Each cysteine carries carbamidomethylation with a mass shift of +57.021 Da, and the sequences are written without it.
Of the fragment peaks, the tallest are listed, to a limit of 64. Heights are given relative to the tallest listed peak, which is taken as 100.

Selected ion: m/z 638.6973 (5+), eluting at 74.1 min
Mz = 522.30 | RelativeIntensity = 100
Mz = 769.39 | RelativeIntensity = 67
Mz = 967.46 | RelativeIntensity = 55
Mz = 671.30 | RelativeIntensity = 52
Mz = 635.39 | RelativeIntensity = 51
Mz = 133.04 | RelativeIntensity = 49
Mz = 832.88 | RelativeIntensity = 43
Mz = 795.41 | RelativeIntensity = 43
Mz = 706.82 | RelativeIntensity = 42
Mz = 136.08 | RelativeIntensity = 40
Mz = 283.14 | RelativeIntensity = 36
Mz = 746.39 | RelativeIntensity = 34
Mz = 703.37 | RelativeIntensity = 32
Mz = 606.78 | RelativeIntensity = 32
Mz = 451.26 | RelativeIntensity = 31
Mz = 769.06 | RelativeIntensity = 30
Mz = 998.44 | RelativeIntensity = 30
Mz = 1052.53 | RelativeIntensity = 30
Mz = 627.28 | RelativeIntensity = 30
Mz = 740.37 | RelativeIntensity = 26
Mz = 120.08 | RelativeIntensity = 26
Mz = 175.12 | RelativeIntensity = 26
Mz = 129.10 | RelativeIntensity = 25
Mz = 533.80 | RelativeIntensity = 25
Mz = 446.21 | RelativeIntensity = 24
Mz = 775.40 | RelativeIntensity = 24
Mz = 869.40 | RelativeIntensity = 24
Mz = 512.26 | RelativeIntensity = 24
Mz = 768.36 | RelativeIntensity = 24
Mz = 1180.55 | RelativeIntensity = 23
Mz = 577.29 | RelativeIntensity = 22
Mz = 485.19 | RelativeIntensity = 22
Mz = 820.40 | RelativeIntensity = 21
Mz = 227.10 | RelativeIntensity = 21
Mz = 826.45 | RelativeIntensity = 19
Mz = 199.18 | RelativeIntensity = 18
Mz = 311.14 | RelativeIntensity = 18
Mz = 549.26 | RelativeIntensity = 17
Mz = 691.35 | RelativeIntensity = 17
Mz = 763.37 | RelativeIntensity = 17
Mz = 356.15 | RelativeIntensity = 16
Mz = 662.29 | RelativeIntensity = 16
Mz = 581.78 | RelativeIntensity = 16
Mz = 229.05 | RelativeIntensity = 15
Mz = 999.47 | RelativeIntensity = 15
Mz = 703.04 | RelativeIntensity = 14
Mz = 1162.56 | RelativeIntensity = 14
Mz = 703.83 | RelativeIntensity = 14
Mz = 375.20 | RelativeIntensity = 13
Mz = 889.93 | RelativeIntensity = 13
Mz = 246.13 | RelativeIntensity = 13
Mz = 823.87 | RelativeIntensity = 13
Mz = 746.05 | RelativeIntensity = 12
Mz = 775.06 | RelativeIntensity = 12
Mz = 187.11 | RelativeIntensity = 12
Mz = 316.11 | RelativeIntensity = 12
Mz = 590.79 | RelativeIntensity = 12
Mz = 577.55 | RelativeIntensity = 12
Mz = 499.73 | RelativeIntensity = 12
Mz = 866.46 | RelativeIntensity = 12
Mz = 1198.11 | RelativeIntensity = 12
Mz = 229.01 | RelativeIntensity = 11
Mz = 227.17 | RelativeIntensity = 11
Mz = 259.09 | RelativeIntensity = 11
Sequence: EAGHGTQKEEIPEEELAEDVEEIDHAER
Estimated probability: 99%
PTMs: none | Chemical formula: C132H205N37O55 | Mass error: +3.7 ppm | Matched intensity: 36% | Backbone bonds with an ion: 15 of 27 | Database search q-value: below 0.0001 | Protein match: Plasma membrane calcium-transporting ATPase 1 (ATP2B1, P20020) | Species: Homo sapiens
Peak assignments: 671.30 y(11)^2+ | 832.88 b(15)^2+ | 706.82 y(12)^2+ | 606.78 y(10)^2+ | 998.44 y(8) | 627.28 y(5) | 740.37 y(6) | 175.12 y(1) | 869.40 y(7) | 512.26 y(4) | 768.36 b(14)^2+ | 1180.55 b(11) | 485.19 int. PEEE | 549.26 y(9)^2+ | 763.37 y(13)^2+ | 356.15 int. PEE | 662.29 y(11)-18^2+ | 581.78 b(11)-18^2+ | 1162.56 b(11)-18 | 703.83 b(13)^2+ | 375.20 y(3) | 823.87 b(15)-18^2+ | 316.11 int. AED | 590.79 b(11)^2+ | 499.73 y(8)^2+
Further peaks fit a co-eluting peptide: NSKPVHTTILNPHIHLMGDESACIAYIR/5 at m/z 638.33, with 451.26 y(3) | 522.30 y(4) | 635.39 y(5) | 795.41 y(6) | 866.46 y(7)

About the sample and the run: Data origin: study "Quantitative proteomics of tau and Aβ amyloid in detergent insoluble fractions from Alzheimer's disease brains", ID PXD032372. organism=Homo sapiens. Recorded for this sample: material: frontal cortex; clinical group: Alzheimer's disease. The proteins had been digested by trypsin. Run on Orbitrap Eclipse, fragmented with HCD.